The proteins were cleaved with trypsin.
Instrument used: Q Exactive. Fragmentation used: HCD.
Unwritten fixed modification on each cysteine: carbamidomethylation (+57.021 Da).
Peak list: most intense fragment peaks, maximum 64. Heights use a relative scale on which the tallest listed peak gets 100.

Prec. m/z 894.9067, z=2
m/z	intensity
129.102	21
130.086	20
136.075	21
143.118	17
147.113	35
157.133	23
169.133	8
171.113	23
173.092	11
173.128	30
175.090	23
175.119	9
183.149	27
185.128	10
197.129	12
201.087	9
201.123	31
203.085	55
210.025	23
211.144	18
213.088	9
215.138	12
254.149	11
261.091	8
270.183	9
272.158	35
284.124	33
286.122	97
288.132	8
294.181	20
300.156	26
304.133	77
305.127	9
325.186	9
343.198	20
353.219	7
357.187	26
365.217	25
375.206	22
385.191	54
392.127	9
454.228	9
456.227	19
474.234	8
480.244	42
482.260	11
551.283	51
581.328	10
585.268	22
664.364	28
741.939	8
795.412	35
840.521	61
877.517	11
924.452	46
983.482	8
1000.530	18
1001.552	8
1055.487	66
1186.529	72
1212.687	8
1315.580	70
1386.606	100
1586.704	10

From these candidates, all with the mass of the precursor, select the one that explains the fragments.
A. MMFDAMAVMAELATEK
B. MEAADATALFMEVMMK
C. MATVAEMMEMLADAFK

Answer: C

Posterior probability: 99%
Interpreted peaks: y1 +K 147.113; y2 +F 294.181; y3 +A 365.217; y4 +D 480.244; y5 +A 551.283; y6 +L 664.364; y7 +M 795.412; y8 +E 924.452; y9 +M 1055.487; y10 +M 1186.529; y11 +E 1315.580; y12 +A 1386.606; y14 +TV 1586.704; b2 +MA 203.085; b3 +T 304.133; b5 +VA 474.234; y1-H2O 129.102; y1-NH3 130.086; b3-H2O 286.122; b4-H2O 385.191; b5-H2O 456.227; b6-H2O 585.268; a2 175.090; internal VA-CO 143.118; internal LA-CO 157.133; internal VA 171.113; internal AT 173.092; internal TV-CO 173.128; internal LA 185.128; internal AE 201.087; internal TV 201.123; internal ATV-H2O 254.149; internal EM 261.091; internal ATV 272.158; internal VAE 300.156; internal ATVA 343.198